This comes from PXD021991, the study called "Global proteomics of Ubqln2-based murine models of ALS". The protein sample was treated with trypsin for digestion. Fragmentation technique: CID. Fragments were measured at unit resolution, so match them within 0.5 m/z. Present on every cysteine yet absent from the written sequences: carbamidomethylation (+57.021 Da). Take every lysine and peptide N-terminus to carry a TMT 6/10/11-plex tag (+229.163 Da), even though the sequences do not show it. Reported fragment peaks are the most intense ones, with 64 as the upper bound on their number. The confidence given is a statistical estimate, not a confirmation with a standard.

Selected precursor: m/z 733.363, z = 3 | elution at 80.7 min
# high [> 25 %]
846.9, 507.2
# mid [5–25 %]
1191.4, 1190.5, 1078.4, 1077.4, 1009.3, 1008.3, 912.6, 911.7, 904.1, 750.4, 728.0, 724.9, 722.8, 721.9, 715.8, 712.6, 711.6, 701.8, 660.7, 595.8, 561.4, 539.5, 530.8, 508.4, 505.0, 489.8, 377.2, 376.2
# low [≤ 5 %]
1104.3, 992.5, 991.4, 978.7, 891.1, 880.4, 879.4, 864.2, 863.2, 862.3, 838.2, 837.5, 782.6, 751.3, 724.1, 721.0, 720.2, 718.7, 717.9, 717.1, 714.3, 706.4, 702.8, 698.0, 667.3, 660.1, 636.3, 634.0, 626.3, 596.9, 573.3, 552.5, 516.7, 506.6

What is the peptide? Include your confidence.
DVEM(+15.99)GNSVIEENEMK
Confidence: 0.99
Next best: none in contention

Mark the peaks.
y1+ +K at 376.2; y2+ +M at 507.2; y3+ +E at 636.3; y4+ +N at 750.4; y5+ +E at 879.4; y7++ +IE at 561.4; b3+ +DVE at 573.3; b4+ +M(+15.99) at 720.2; b7++ +GNS at 489.8; b8+ +V at 1077.4; b8++ at 539.5; b9+ +I at 1190.5; b9++ at 595.8; b10++ +E at 660.7; b11++ +E at 724.9; y6-NH3+ at 991.4; b11-H2O++ at 715.8; y2+ isotope at 508.4; y4+ isotope at 751.3; y5+ isotope at 880.4; y6-NH3+ isotope at 992.5; b9+ isotope at 1191.4

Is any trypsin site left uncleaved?
The peptide contains none.

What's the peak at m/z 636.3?
mz=636.3; ion=y3+; description=the last 3 residues (EMK), charge 1+

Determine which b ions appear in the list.
b3, b4, b7, b8, b9, b10 and b11.